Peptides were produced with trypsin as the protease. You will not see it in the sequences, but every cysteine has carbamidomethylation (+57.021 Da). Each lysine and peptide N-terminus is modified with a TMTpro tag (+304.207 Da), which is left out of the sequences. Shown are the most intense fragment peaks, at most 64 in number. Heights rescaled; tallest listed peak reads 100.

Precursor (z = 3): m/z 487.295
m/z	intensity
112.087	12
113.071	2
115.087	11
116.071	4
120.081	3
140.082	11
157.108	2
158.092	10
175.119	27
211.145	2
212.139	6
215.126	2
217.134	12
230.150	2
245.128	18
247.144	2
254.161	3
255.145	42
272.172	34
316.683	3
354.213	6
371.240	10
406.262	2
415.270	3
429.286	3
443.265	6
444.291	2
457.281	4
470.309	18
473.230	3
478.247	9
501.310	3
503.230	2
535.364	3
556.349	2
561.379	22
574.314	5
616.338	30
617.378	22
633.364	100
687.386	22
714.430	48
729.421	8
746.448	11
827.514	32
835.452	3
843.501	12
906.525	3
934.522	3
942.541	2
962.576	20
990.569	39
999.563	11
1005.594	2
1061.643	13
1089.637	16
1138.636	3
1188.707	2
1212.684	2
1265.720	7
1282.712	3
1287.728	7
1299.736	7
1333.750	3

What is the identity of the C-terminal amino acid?
Arginine, i.e. R.

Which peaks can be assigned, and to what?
{"y(1)+ +R": 175.119, "y(2)+ +P": 272.172, "y(3)+ +V": 371.240, "y(4)+ +V": 470.309, "y(5)+ +F": 617.378, "y(6)+ +P": 714.430, "y(7)+ +L": 827.514, "y(8)+ +D": 942.541, "y(9)+ +G": 999.563, "b(3)+ +RGD": 633.364, "b(4)+ +L": 746.448, "b(5)+ +P": 843.501, "b(6)+ +F": 990.569, "b(7)+ +V": 1089.637, "b(8)+ +V": 1188.707, "y(1)-H2O+": 157.108, "y(1)-NH3+": 158.092, "y(2)-H2O+": 254.161, "y(2)-NH3+": 255.145, "y(3)-NH3+": 354.213, "b(2)-NH3+": 501.310, "b(3)-NH3+": 616.338, "b(4)-NH3+": 729.421, "a(6)+": 962.576, "a(7)+": 1061.643, "internal-LP": 211.145, "internal-PF-CO": 217.134, "internal-PF": 245.128, "internal-FV": 247.144, "internal-PFVV": 443.265, "internal-LPFV": 457.281, "imm(R-NH3)": 112.087, "imm(F)": 120.081}

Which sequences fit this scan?
RGDLPFVVPR - 99%

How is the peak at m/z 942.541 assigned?
The peak at m/z 942.541 is assigned to y(8)+, which represents the last 8 residues (DLPFVVPR), charge 1+.

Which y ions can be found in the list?
y1, y2, y3, y4, y5, y6, y7, y8 and y9.